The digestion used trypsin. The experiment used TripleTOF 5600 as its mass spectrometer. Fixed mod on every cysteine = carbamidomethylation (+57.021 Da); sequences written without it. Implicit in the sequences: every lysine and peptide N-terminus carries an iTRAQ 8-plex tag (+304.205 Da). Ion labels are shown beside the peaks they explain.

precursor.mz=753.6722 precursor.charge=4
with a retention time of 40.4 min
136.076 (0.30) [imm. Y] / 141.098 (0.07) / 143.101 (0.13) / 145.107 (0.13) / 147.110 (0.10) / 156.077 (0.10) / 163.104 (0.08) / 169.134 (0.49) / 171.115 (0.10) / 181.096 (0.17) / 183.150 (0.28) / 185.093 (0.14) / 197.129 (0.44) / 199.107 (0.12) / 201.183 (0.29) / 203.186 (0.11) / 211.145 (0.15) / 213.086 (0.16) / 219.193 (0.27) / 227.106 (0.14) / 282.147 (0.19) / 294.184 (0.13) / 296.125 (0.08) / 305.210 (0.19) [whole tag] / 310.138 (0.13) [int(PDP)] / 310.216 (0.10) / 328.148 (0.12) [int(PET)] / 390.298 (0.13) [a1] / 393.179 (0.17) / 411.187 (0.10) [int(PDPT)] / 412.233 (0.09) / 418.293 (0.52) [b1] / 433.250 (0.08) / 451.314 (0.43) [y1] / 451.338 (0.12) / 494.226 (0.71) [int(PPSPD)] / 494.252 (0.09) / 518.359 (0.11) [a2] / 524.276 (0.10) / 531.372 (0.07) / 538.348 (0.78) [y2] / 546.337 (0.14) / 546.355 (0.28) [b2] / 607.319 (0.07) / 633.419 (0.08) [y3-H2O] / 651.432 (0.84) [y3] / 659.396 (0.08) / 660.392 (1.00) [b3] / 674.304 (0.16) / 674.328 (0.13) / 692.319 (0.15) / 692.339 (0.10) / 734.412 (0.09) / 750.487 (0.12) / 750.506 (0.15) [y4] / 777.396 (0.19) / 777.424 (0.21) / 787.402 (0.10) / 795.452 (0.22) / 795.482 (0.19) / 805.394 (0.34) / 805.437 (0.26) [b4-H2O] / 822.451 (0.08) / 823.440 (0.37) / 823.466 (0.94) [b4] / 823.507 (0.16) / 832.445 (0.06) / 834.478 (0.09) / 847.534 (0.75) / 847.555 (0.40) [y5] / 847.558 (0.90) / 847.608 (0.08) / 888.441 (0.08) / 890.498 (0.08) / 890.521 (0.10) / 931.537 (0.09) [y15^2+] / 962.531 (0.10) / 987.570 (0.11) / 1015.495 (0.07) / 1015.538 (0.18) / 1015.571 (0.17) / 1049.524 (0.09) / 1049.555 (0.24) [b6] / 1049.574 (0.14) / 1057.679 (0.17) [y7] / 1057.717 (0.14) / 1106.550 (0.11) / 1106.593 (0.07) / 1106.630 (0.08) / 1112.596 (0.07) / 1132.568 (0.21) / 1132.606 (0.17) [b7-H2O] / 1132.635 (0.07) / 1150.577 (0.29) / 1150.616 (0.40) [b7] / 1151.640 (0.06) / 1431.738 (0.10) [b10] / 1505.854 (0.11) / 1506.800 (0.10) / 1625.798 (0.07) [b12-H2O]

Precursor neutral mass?
Mass (neutral) 3010.660 Da, computed as (m/z − 1.00728) × 4.

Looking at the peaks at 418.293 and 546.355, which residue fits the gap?
A gap of 128.062 fits glutamine (Q), residue mass 128.059.

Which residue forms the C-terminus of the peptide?
That is lysine (K).

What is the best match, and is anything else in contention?
LQNYPETPPSPDPTLPIPVLSK (99%)